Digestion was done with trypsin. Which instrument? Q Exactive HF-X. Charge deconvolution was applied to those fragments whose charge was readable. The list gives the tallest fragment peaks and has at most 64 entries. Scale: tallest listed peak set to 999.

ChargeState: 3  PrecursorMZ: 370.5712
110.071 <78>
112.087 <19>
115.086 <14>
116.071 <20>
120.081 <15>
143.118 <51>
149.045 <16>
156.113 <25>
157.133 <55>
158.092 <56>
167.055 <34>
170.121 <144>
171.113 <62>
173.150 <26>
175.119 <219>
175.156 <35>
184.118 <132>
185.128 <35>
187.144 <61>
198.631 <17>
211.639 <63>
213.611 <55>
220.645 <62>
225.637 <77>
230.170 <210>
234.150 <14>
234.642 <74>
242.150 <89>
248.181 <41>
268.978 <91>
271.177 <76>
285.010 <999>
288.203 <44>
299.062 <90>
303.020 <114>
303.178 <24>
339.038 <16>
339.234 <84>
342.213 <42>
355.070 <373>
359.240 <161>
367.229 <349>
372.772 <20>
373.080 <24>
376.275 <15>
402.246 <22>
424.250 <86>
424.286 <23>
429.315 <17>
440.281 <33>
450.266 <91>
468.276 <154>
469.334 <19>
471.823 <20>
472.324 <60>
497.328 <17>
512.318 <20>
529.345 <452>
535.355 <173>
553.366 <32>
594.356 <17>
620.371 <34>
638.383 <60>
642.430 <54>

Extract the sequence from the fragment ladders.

The neutral mass is 1108.692 Da for the 3+ precursor at m/z 370.5712.

y ladder (C-terminus first), start = water + proton (19.018):
y1 175.119: +156.101 = R
y2 288.203: +113.084 = L/I
y3 359.240: +71.037 = A
y4 472.324: +113.084 = L/I
y5 529.345: +57.021 = G
y6 642.430: +113.085 = L/I
From the final y ion to the full peptide (MH+): 467.27 = a gap (could be H + T, after taking off the terminal +229.16, in either order)

b ladder (N-terminus first), start = proton (1.007):
b1 367.229: +366.222 = H with the terminal +229.16
b2 468.276: +101.047 = T
b4 638.383: +170.107 = a gap (could be A + V, or G + L/I, in either order)

The match is (tmt)-HTLGLALR (calculated mass 1108.692 Da). Telling L from I takes more than these masses.

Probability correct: 0.99
Matched peaks:
  110.071 immonium H
  112.087 immonium R-NH3
  143.118 internal LG-CO
  157.133 internal LA-CO
  158.092 y1-NH3
  171.113 internal LG
  175.119 y1
  184.118 b1^2+
  185.128 internal LA
  225.637 b2-H2O^2+
  230.170 intact tag
  234.642 b2^2+
  242.150 internal GLA
  271.177 y2-NH3
  288.203 y2
  339.234 a1
  342.213 y3-NH3
  359.240 y3
  367.229 b1
  440.281 a2
  450.266 b2-H2O
  468.276 b2
  472.324 y4
  512.318 y5-NH3
  529.345 y5
  553.366 a3
  620.371 b4-H2O
  638.383 b4
  642.430 y6